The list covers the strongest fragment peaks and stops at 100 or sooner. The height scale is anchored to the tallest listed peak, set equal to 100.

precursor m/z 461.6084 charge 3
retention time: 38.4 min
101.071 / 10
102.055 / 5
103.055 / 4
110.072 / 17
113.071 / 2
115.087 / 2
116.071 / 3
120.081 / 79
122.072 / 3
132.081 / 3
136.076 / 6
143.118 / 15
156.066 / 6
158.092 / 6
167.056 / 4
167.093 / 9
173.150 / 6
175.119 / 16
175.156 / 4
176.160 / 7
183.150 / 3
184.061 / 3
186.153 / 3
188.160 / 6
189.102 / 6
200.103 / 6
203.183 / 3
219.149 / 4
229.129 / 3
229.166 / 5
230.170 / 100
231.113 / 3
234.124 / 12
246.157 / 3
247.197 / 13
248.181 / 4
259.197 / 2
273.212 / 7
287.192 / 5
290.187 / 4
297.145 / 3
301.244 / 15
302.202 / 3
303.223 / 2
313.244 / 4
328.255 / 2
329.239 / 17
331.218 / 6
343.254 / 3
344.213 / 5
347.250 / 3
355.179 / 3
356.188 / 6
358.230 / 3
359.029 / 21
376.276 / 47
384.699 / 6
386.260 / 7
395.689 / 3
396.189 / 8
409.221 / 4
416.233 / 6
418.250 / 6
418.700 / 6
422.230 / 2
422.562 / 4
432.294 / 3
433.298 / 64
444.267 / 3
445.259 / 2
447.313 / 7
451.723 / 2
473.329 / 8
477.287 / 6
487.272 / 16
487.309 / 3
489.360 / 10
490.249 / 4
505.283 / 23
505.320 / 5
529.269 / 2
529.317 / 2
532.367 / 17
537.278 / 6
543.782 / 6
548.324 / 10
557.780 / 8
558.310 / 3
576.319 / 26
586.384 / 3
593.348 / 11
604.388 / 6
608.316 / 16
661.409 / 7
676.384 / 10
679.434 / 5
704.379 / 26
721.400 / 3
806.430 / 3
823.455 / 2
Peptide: [+229.1629]-TSSAQFVGK[+229.1629]
Certainty: 0.99
Error: +4.5 ppm | Matched intensity: 49% | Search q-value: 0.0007 | Protein's organism: Mus musculus | Precursor neutral mass: 1381.803 Da
Peak assignments: imm(Q) at 101.07 | imm(F) at 120.08 | intact tag at 230.17 | a1 at 303.22 | b1 at 331.22 | y1 at 376.28 | b2 at 418.25 | y2 at 433.30 | a3 at 477.29 | b3-H2O at 487.27 | b3 at 505.28 | y3 at 532.37 | a4 at 548.32 | b4-H2O at 558.31 | b4 at 576.32 | a5 at 676.38 | y4 at 679.43 | b5 at 704.38

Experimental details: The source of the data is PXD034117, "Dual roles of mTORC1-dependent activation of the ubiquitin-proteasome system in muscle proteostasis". Organism: Mus musculus. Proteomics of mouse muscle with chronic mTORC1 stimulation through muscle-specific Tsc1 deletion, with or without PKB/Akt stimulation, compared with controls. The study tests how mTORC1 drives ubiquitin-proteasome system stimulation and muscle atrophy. Experimental condition: material: skeletal muscle. Proteolysis: trypsin. Measurements were performed with Q Exactive HF as the instrument.